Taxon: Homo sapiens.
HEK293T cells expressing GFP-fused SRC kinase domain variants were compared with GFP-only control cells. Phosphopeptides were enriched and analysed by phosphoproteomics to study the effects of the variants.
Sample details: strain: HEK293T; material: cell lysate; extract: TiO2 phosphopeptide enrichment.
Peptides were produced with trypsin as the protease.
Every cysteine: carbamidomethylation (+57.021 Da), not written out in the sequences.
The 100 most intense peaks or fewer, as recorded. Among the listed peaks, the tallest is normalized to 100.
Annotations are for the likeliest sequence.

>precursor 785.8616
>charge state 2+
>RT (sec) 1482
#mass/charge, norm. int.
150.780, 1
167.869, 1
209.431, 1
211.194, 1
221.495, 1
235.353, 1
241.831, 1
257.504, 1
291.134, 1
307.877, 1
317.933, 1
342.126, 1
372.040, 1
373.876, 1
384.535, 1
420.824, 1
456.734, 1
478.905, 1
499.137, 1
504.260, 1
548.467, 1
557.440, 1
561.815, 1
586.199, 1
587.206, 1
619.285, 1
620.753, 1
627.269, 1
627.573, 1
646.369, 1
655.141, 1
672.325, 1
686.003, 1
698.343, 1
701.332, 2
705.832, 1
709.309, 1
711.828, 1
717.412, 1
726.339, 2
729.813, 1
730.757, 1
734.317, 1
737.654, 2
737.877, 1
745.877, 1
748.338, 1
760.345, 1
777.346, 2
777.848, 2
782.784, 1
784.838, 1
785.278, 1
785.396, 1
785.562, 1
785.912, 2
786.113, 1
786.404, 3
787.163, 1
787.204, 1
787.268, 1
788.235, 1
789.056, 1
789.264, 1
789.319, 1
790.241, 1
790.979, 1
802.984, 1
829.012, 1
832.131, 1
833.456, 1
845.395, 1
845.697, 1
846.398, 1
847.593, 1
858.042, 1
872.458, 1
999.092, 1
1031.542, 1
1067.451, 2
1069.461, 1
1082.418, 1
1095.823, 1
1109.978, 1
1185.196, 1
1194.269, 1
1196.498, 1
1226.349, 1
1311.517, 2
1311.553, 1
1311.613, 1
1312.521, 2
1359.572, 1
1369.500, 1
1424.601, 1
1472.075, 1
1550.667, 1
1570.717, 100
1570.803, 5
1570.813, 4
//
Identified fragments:
* 504.260 = y4
* 619.285 = y5
* 627.269 = b4
* 698.343 = a5
* 709.309 = b5-NH3
* 726.339 = b5
* 748.338 = y6
* 777.346 = prec-NH3^2+
* 777.848 = prec-NH3^2+ iso1
* 845.395 = y7
* 846.398 = y7 iso1
* 1067.451 = b8
* 1196.498 = b9
* 1311.517 = b10
* 1312.521 = b10 iso1
* 1424.601 = b11
* 1570.717 = prec
Top candidate: LRNY(ph)VPEDEDLK
Posterior probability: 90%
Not ruled out: nothing close
Molecular formula: C65H104N17O26P
Calculated monoisotopic mass: 1569.7076 Da
Error: +0.7 ppm
Share of listed intensity explained: 69%
Cleavages seen: 8 of 11
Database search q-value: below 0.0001
Source protein: Coiled-coil domain-containing protein 12 (CCDC12, Q8WUD4)
Position in protein: 59-70
Order not fixed by the main ion series: L1-Y4